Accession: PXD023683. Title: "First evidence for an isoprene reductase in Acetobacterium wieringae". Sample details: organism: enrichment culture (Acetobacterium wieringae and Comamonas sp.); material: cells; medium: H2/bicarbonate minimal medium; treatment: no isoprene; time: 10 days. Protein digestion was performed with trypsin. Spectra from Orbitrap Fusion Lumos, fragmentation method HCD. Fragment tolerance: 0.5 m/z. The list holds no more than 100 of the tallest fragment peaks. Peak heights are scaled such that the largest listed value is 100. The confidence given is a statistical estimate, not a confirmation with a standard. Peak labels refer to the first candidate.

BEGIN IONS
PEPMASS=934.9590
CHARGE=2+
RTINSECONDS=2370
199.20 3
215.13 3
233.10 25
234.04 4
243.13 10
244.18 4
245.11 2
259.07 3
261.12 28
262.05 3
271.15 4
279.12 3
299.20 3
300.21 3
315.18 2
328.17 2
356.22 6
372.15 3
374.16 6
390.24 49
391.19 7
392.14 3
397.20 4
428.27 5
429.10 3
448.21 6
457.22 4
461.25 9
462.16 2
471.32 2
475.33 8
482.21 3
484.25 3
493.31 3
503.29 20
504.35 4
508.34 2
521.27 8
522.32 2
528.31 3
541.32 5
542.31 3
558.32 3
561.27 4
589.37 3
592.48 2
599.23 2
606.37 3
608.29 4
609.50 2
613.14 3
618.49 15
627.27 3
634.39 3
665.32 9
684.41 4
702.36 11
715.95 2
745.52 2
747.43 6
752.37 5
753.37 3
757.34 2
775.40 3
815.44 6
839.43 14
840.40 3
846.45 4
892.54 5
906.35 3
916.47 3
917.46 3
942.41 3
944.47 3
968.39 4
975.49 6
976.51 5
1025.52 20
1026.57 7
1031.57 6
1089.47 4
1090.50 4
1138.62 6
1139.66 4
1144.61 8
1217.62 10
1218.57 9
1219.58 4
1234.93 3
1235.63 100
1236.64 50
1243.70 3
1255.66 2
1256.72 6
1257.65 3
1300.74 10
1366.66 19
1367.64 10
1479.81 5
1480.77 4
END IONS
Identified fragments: {"461.25": "y4", "608.29": "y5 +F", "665.32": "y6 +G", "752.37": "y7 +S", "839.43": "y8 +S", "968.39": "y9 +E", "1025.52": "y10 +G", "1138.62": "y11 +L", "1235.63": "y12 +P", "618.49": "y12++", "1366.66": "y13 +M", "503.29": "b4", "634.39": "b5 +M", "1217.62": "y12-H2O", "1243.70": "b12-H2O", "233.10": "a2", "475.33": "a4", "606.37": "a5", "243.13": "b2-H2O or y2-H2O", "261.12": "y2 or b2", "390.24": "y3 or b3", "462.16": "y4 isotope", "504.35": "b4 isotope", "753.37": "y7 isotope", "840.40": "y8 isotope", "1026.57": "y10 isotope", "1139.66": "y11 isotope", "1236.64": "y12 isotope", "1367.64": "y13 isotope"}
Peptide call: FIELMPLGESSGFAENK
Certainty: firm, 98%
Other contenders: -
PTMs: none | Molecular formula: C84H129N19O27S | Precursor mass error: +0.5 ppm | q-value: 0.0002 | Precursor neutral mass: 1867.903 Da | Order taken from the database: F1-L4, A14-K17